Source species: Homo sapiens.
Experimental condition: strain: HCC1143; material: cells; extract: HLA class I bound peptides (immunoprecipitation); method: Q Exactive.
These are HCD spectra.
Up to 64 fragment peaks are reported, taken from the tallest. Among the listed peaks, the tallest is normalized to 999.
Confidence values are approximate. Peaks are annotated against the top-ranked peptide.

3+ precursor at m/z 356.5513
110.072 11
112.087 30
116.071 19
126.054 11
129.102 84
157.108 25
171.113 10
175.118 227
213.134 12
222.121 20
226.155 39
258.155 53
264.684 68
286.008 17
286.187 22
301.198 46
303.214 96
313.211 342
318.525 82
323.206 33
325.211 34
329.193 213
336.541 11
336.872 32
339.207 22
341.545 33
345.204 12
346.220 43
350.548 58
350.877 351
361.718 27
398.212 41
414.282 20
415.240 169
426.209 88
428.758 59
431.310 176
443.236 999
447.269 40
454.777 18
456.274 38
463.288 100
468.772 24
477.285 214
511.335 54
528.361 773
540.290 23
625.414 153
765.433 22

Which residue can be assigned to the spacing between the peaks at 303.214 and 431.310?
Difference 128.096, in line with lysine (K) (residue mass 128.095).

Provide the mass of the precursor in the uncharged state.
Using (m/z − 1.00728) × 3, the mass is 1066.632 Da.

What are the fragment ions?
175.118 -> y1 +R; 303.214 -> y2 +K; 431.310 -> y3 +K; 528.361 -> y4 +P; 264.684 -> y4^2; 625.414 -> y5 +P; 313.211 -> y5^2; 456.274 -> y8^2 +TAN; 258.155 -> b2 +RT; 329.193 -> b3 +A; 443.236 -> b4 +N; 222.121 -> b4^2; 540.290 -> b5 +P; 765.433 -> b7 +PK; 447.269 -> b8^2 +K; 157.108 -> y1-H2O; 286.187 -> y2-NH3; 414.282 -> y3-NH3; 511.335 -> y4-NH3; 361.718 -> y6-NH3^2; 426.209 -> b4-NH3; 301.198 -> a3; 415.240 -> a4; 350.548 -> prec-H2O^3; 350.877 -> prec-NH3^3; 226.155 -> internal PK; 323.206 -> internal PPK; 112.087 -> immonium R-NH3

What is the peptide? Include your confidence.
RTANPPKKR
Chance of being right: 99%